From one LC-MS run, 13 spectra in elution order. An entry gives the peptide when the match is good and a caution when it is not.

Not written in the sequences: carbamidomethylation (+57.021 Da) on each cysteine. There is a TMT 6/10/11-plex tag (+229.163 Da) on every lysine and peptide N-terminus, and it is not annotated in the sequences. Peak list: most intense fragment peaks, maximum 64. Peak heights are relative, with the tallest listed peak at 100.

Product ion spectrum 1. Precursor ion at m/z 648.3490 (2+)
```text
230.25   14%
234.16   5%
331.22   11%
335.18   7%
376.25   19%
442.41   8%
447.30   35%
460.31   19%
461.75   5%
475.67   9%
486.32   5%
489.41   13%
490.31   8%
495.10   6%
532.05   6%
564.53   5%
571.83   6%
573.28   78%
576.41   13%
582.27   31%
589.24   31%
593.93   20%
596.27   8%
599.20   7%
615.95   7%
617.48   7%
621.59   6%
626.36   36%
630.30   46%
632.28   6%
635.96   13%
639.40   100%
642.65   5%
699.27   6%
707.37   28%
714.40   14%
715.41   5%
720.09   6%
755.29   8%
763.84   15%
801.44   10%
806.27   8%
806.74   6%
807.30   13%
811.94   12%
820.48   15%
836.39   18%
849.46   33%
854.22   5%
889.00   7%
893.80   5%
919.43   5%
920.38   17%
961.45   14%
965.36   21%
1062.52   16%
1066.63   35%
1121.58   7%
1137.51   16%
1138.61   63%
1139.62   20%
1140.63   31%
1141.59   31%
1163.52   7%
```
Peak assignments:
ion	m/z
y1+ +K	376.25
y2+ +A	447.30
y3+ +E	576.41
y4+ +M	707.37
y5+ +E	836.39
y6+ +E	965.36
b1+ +T	331.22
b2+ +E	460.31
b3+ +E	589.24
b5+ +ME	849.46
b6+ +A	920.38
precursor-H2O++	639.40
Candidate: TEEMEAK
How sure: confident, 99%
Competing matches: none
Modifications: only the fixed ones
Monoisotopic mass: 1294.6844 Da
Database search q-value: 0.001
Order not shown by the fragments: none

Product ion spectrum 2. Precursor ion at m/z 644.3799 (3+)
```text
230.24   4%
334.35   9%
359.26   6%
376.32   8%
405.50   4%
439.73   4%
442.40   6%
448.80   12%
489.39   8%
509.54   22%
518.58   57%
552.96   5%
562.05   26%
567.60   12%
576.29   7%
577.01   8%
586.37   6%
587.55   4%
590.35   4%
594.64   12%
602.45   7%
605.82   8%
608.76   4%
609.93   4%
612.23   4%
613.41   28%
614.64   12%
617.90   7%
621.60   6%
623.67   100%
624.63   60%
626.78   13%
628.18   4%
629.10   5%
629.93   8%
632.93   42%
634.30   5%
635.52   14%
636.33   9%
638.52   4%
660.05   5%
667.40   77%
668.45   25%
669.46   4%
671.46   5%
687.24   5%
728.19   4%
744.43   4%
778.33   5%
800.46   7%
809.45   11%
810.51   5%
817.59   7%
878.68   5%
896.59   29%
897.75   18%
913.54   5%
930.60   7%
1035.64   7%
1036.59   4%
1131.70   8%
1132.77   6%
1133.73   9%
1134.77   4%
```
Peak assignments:
ion	m/z
y4+	442.40
y6+ +PQ	667.40
y6++	334.35
y10+	1035.64
y10++	518.58
y11++ +S	562.05
y13++ +PV	660.05
b4+	613.41
b6+ +PV	809.45
b7+ +S	896.59
b7++	448.80
b11++	632.93
y10-H2O++	509.54
b10-H2O+	1133.73
b10-H2O++	567.60
b11-H2O++	623.67
y6+ iso1	668.45
b6+ iso1	810.51
b7+ iso1	897.75
y10+ iso1	1036.59
b10-H2O+ iso1	1134.77
Candidate: GVQVPVSPGTIPQPVAR
How sure: probable, 90%
Competing matches: none
Modifications: only the fixed ones
Monoisotopic mass: 1930.1203 Da
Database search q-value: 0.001
Order not shown by the fragments: G1-V4, P5-V6, P8-I11, P12-Q13, P14-R17

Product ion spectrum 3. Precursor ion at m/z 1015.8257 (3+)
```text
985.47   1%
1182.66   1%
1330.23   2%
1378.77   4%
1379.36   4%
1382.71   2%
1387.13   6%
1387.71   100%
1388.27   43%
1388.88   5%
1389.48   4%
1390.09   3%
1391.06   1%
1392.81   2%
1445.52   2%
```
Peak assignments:
ion	m/z
b21++	1387.71
Candidate: ASQGTSTCLQESLGECFSEKDPR
How sure: possible, 60%
Competing matches: anything else - possible, 40%

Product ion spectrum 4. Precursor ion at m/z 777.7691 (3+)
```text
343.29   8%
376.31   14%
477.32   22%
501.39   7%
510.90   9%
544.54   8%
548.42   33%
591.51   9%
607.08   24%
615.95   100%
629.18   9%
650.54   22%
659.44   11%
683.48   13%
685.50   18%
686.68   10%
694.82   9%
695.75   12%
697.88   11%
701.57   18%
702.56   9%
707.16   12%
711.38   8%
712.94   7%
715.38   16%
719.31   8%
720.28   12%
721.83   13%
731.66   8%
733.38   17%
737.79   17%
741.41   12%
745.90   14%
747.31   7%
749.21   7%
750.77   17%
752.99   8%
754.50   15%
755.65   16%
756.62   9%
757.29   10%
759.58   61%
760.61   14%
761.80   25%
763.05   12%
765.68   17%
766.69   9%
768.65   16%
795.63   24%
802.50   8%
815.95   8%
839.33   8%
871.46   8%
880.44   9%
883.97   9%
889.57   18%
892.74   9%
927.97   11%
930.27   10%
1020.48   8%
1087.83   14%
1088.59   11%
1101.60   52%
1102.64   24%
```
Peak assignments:
ion	m/z
y1+ +K	376.31
y2+ +T	477.32
y3+ +A	548.42
y4+ +H	685.50
y4++	343.29
y7+ +TFS	1020.48
y9++ +PL	615.95
y11++ +PD	721.83
y12++ +S	765.68
b3+ +ALS	501.39
b6+ +TLS	802.50
b7+ +S	889.57
b9+ +PD	1101.60
b12++ +PLT	707.16
b15++ +FSH	892.74
b16++ +A	927.97
y5-H2O+	754.50
y11-H2O++	712.94
b7-H2O+	871.46
y7++ or y12+++	510.90
y4+ iso1	686.68
b9+ iso1	1102.64
Candidate: ALSTLSSPDPLTFSHATK
How sure: confident, 99%
Competing matches: none
Modifications: only the fixed ones
Monoisotopic mass: 2330.2888 Da
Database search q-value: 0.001
Order not shown by the fragments: A1-S3, T4-S6, P8-D9, P10-L11, F13-S14

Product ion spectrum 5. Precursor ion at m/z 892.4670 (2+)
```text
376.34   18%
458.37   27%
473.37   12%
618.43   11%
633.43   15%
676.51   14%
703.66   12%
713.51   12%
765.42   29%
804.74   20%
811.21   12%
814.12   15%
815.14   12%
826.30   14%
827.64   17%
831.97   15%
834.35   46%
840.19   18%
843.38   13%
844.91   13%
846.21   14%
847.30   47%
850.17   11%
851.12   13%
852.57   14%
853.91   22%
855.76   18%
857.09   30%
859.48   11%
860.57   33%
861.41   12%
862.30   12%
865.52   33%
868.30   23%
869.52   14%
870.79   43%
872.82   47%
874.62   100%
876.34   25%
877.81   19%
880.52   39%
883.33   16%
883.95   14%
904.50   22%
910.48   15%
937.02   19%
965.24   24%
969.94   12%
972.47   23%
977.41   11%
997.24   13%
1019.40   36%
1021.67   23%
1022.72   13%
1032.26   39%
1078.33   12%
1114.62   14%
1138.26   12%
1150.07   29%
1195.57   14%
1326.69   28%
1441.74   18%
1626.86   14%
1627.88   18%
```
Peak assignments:
ion	m/z
y1+ +K	376.34
y3+ +QN	618.43
y4+ +F	765.42
y5+ +D	880.52
y8+ +SLD	1195.57
y9+ +M	1326.69
y10+ +D	1441.74
b2+ +ID	458.37
b4+ +MS	676.51
b6+ +LD	904.50
b7+ +D	1019.40
y2-NH3+	473.37
Candidate: IDMSLDDFQNK
How sure: confident, 99%
Competing matches: none
Modifications: only the fixed ones
Monoisotopic mass: 1782.9228 Da
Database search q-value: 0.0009
Order not shown by the fragments: L5-D6, Q9-N10

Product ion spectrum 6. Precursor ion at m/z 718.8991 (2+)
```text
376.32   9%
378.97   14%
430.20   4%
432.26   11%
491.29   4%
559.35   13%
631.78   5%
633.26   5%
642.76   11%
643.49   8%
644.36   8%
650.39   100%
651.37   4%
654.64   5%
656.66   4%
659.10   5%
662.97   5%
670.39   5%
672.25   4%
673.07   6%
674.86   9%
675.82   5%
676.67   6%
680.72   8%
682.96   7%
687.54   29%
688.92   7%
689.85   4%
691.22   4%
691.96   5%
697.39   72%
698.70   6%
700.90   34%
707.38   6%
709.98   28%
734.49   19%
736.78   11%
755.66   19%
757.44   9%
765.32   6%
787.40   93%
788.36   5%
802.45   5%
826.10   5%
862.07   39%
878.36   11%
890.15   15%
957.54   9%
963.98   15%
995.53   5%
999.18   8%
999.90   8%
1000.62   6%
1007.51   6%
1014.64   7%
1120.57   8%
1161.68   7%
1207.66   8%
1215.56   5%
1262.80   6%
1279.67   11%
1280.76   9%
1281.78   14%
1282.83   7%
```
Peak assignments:
ion	m/z
y6+	650.39
y7+ +D	765.32
y8+ +L	878.36
y9+ +E	1007.51
y10+ +L	1120.57
b2+ +SL	430.20
b3+ +E	559.35
b5+ +LD	787.40
b7+ +GL	957.54
b8+ +G	1014.64
b9+ +F	1161.68
b10+ +T	1262.80
y6-NH3+	633.26
precursor-H2O++	709.98
y6+ iso1	651.37
b5+ iso1	788.36
Candidate: SLELDGLGFTR
How sure: confident, 99%
Competing matches: none
Modifications: only the fixed ones
Monoisotopic mass: 1435.7874 Da
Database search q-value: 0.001
Order not shown by the fragments: G6-L7

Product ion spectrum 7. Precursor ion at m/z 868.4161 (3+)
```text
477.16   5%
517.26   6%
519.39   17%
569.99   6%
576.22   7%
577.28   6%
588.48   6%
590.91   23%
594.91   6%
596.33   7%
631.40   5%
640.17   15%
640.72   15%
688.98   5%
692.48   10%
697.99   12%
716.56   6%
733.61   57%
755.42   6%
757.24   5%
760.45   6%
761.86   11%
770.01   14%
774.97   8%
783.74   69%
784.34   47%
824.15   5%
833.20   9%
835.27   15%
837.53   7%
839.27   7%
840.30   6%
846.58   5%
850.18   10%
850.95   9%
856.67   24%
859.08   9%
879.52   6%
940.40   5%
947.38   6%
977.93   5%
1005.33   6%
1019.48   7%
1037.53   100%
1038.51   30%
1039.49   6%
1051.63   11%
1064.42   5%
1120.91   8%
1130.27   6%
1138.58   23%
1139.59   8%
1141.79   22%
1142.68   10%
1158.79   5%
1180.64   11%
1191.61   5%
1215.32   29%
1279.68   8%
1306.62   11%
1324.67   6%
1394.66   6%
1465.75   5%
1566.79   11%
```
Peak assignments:
ion	m/z
y6+	692.48
y8+ +TF	940.40
y9+ +P	1037.53
y9++	519.39
y10+ +T	1138.58
y10++	569.99
y12+ +DA	1324.67
b7+	1051.63
b8+ +E	1180.64
b8++	590.91
b9+ +V	1279.68
b10+ +D	1394.66
b10++	697.99
b11+ +A	1465.75
b11++	733.61
b12+ +T	1566.79
b12++	783.74
b18++	1130.27
b19++ +G	1158.79
b20++ +L	1215.32
y9-H2O+	1019.48
y11-H2O+	1191.61
y11-H2O++	596.33
y12-H2O+	1306.62
b10-H2O++	688.98
b12-H2O++	774.97
y9+ iso1	1038.51
y10+ iso1	1139.59
Candidate: VEFETSEEVDATPTFDTMGLR
How sure: confident, 99%
Competing matches: none
Modifications: only the fixed ones
Monoisotopic mass: 2602.2312 Da
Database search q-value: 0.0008
Order not shown by the fragments: V1-E7, T14-F15, D16-M18

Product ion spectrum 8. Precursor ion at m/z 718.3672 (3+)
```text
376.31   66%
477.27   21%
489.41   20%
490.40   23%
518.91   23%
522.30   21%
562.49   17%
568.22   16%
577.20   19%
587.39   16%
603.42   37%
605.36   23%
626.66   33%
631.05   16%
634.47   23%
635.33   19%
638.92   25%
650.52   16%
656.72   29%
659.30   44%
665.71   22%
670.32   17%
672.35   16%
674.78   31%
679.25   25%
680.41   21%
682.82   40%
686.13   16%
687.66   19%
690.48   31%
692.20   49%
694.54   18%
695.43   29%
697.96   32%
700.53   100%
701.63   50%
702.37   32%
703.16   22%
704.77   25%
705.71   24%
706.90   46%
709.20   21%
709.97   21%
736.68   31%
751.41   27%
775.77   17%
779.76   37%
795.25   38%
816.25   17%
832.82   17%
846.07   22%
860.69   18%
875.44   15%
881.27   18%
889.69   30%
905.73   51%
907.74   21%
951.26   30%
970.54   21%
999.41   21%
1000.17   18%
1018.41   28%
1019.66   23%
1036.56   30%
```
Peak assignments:
ion	m/z
y4+	522.30
y5+ +H	659.30
b7+	1036.56
b10++ +VLD	682.82
y15++ or y7+	905.73
y8+ or b7-H2O+	1018.41
Candidate: LYASDQEVLDMHSFLR
How sure: confident, 99%
Competing matches: none
Modifications: only the fixed ones
Monoisotopic mass: 2152.0826 Da
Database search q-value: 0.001
Order not shown by the fragments: L1-E7, V8-D10, S13-R16

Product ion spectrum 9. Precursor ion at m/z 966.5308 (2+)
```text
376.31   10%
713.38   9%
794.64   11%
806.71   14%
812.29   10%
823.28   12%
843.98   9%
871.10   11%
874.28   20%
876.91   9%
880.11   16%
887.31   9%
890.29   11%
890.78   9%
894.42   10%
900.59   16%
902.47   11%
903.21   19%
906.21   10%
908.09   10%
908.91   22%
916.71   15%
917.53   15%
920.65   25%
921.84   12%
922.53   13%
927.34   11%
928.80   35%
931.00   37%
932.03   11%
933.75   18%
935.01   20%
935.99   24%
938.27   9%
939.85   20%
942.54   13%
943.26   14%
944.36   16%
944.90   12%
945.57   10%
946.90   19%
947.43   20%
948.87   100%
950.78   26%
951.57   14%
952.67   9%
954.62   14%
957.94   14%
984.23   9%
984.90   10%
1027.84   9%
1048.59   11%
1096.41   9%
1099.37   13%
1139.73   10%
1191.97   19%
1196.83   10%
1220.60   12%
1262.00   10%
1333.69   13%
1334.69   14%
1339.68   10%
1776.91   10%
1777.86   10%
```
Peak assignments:
ion	m/z
b5+	874.28
b8+ +CGE	1220.60
y11+ or b9+	1333.69
Candidate: LQQFQCGELPLLTR
How sure: possible, 60%
Competing matches: anything else - possible, 40%

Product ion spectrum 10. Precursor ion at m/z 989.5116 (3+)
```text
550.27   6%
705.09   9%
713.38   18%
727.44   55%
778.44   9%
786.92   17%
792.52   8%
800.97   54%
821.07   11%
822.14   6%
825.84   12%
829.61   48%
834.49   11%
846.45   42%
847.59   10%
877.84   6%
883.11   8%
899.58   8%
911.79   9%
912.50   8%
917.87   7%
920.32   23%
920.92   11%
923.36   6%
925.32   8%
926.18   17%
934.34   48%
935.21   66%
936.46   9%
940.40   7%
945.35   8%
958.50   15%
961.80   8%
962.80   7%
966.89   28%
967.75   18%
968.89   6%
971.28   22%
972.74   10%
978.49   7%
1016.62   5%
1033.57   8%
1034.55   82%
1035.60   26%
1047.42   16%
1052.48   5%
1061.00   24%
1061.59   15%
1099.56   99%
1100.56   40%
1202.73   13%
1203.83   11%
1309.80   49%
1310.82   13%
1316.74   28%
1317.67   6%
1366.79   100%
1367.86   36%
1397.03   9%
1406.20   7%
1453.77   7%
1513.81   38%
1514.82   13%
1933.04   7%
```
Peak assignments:
ion	m/z
y7+	846.45
y10+ +PGV	1099.56
y10++	550.27
y12+ +PI	1309.80
y13+ +G	1366.79
y14+ +F	1513.81
y15++ +H	825.84
y16++ +N	883.11
y18+ +PA	1933.04
y18++	966.89
b7+	1034.55
b9+ +PA	1202.73
b10+ +N	1316.74
b11+ +H	1453.77
b11++	727.44
b12++ +F	800.97
b13++ +G	829.61
b14++ +P	877.84
b15++ +I	934.34
b18++ +PGV	1061.00
b24++	1397.03
y7+ iso1	847.59
b7+ iso1	1035.60
y10+ iso1	1100.56
y12+ iso1	1310.82
b10+ iso1	1317.67
y13+ iso1	1367.86
y14+ iso1	1514.82
Candidate: TTECTIVPANHFGPIPGVPVGTMWR
How sure: confident, 99%
Competing matches: none
Modifications: only the fixed ones
Monoisotopic mass: 2965.5145 Da
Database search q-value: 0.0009
Order not shown by the fragments: T1-V7, P8-A9, P16-V18, P19-W24

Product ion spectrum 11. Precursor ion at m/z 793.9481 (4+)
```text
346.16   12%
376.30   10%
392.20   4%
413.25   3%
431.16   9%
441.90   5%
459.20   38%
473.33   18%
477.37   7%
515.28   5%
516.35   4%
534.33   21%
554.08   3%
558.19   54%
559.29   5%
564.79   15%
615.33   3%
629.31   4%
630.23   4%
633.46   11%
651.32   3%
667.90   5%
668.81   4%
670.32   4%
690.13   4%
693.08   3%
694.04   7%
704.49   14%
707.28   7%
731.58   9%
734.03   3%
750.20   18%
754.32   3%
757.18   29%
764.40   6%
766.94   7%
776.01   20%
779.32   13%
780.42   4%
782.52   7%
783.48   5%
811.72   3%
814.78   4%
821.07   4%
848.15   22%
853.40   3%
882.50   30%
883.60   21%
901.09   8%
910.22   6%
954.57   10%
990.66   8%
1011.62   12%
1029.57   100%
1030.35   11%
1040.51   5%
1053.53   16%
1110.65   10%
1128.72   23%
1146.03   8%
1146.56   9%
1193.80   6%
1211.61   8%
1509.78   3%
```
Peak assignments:
ion	m/z
y1+ +K	376.30
y2+ +P	473.33
y5+ +PVI	782.52
y12++	757.18
y13++ +Q	821.07
y16++ +PEL	990.66
y19++ +PVD	1146.56
b4+	670.32
b6+ +IV	882.50
b9+ +PVD	1193.80
b12++ +PEL	766.94
b6+ iso1	883.60
Candidate: TPELIVPVDPELQPSTSTEQPVIPK
How sure: probable, 90%
Competing matches: none
Modifications: only the fixed ones
Monoisotopic mass: 3171.7684 Da
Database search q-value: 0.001
Order not shown by the fragments: T1-L4, I5-V6, P7-D9, P10-L12, P14-Q20, P21-I23

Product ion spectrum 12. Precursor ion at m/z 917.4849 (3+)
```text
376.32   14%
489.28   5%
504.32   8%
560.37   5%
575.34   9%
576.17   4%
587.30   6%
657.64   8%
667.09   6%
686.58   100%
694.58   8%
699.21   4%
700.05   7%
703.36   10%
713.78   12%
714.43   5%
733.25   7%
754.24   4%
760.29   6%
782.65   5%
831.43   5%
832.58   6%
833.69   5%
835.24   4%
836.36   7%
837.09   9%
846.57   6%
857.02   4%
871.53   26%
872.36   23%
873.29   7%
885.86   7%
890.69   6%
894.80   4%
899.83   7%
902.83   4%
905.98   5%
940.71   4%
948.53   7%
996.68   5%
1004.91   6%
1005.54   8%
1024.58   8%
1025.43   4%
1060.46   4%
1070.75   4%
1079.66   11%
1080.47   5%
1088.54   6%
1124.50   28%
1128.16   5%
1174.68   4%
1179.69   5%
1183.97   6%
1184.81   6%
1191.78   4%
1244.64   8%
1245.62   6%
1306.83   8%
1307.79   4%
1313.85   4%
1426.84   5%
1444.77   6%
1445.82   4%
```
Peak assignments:
ion	m/z
y1+ +K	376.32
y2+ +Q	504.32
y3+ +A	575.34
y5+ +QQ	831.43
y7+ +TM[+15.9949]	1079.66
y9+ +QV	1306.83
b7+	1060.46
b9+ +LA	1244.64
b11+ +SL	1444.77
b17++	1088.54
b11-H2O++	713.78
b4+ or y4+	703.36
y16++ or b16++	1024.58
y18++ or b18++	1124.50
y3+ iso1	576.17
y7+ iso1	1080.47
b9+ iso1	1245.62
y9+ iso1	1307.79
b11+ iso1	1445.82
Candidate: CIEALDELASLQVTM[+15.9949]QQAQK
How sure: confident, 99%
Competing matches: none
Modifications: oxidation on M15
Monoisotopic mass: 2749.4396 Da
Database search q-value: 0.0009
Order not shown by the fragments: C1-E7, L8-A9, S10-L11, Q12-V13, T14-M15

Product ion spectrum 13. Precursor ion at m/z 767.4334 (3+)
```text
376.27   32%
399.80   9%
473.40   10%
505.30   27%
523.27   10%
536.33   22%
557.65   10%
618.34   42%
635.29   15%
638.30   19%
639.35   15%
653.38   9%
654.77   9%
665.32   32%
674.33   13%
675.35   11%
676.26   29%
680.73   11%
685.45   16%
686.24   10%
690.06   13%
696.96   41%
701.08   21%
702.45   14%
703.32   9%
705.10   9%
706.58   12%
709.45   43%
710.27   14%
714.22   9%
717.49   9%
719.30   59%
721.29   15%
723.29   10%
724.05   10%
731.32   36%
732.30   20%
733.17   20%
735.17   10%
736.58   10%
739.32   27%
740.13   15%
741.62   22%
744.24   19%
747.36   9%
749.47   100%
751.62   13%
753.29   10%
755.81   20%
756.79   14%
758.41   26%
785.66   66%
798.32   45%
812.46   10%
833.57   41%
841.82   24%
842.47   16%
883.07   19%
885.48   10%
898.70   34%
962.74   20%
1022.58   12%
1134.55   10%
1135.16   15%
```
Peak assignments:
ion	m/z
y1+ +K	376.27
y2+ +E	505.30
y3+ +I	618.34
y4+ +I	731.32
b6+	812.46
b12++	785.66
b14++ +II	898.70
y4+ iso1	732.30
Candidate: DVLLAAWENEQAIIEK
How sure: probable, 90%
Competing matches: none
Modifications: only the fixed ones
Monoisotopic mass: 2299.2829 Da
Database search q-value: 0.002
Order not shown by the fragments: D1-A6, W7-A12

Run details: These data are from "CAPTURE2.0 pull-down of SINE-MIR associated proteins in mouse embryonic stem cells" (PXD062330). This sample is of Mus musculus origin. The sample: strain: embryonic stem cells; material: cells; extract: CAPTURE2.0 biotin pull-down (biotinylated dCas9 with MIR-targeting sgRNAs). Protein digestion was performed with trypsin. Fragmentation: CID; instrument: Orbitrap Eclipse. The fragment scans are low resolution (about ±0.5 m/z).